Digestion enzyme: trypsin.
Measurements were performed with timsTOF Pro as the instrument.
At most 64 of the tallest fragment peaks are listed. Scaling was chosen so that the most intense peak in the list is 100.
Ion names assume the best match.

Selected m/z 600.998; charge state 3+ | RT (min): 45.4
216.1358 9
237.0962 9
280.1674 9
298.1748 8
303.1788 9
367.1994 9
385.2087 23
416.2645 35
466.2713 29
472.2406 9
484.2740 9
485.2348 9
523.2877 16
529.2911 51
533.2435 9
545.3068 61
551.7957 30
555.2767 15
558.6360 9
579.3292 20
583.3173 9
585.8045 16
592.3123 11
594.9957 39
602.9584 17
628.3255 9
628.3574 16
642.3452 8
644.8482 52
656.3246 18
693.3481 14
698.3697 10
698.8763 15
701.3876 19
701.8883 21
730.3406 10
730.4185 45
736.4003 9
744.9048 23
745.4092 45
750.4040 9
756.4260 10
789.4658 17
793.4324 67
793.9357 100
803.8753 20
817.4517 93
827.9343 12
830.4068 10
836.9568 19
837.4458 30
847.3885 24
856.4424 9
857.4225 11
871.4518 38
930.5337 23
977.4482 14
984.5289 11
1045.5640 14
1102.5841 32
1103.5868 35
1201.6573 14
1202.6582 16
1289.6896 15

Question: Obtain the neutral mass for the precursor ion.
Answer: Taking the proton mass 1.00728 off the m/z and then multiplying by 3 gives 1799.972 Da.

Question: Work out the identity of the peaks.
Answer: 793.9357 [y15^2 M+1], 817.4517 [y7], 793.4324 [y15^2], 545.3068 [y5], 644.8482 [y12^2], 529.2911 [y15^3], 730.4185 [y6], 594.9957 [prec-H2O^3], 871.4518 [b9], 416.2645 [y4], 1103.5868 [y10 M+1], 1102.5841 [y10], 551.7957 [y10^2], 744.9048 [y14^2], 930.5337 [y8], 385.2087 [int SPSL], 701.8883 [y13^2 M+1], 836.9568 [y16^2], 701.3876 [y13^2], 523.2877 [y9^2], 1202.6582 [y11 M+1], 1045.5640 [y9], 1201.6573 [y11], 827.9343 [y16-H2O^2], 984.5289 [b10], 756.4260 [b8], 583.3173 [b6-NH3], 736.4003 [y14-NH3^2], 484.2740 [int PSLSV], 303.1788 [y3], 216.1358 [b2], 280.1674 [int PSL-H2O], 298.1748 [int PSL]

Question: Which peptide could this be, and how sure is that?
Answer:
1. KSPSLSVGDISK(+57.02)EIGAR (confidence 90%)